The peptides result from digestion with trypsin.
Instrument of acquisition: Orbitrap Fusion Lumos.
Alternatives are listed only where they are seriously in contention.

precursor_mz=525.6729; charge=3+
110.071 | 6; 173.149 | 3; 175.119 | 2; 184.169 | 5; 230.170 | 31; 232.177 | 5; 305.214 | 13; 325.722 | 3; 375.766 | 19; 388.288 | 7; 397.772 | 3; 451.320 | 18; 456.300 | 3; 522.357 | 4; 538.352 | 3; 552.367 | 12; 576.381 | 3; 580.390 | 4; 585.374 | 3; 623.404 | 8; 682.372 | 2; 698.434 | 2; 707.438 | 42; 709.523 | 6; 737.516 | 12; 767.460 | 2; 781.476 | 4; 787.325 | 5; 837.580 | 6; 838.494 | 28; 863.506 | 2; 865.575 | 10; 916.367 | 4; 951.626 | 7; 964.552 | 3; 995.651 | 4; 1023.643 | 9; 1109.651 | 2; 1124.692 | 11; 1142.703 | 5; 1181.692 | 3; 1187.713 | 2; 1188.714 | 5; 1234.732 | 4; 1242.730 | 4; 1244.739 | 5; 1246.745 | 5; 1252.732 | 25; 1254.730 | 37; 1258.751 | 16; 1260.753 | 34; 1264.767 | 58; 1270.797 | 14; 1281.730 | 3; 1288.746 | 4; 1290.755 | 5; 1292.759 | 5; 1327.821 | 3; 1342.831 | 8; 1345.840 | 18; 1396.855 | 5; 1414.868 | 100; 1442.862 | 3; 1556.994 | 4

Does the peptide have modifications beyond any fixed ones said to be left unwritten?
Affirmative: a TMTpro tag on the N-terminus, a TMTpro tag on K1 and a TMTpro tag on K7.

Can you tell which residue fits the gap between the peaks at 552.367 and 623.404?
A gap of 71.037 fits alanine (A), residue mass 71.037.

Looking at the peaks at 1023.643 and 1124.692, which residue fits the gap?
Subtraction gives 101.049, which matches the residue mass of threonine (T) (101.048).

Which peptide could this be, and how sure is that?
[TMTpro]-K[TMTpro]GASATK[TMTpro], near certain

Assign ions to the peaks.
838.494,y6
451.320,y1
305.214,whole tag
552.367,y2
737.516,b1
1124.692,b6
865.575,b3
1023.643,b5
623.404,y3
709.523,a1
837.580,a3
781.476,y5
995.651,a5
397.772,b2++

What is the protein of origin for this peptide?
Ankycorbin (Rai14, Q9EP71), residues 42 to 48.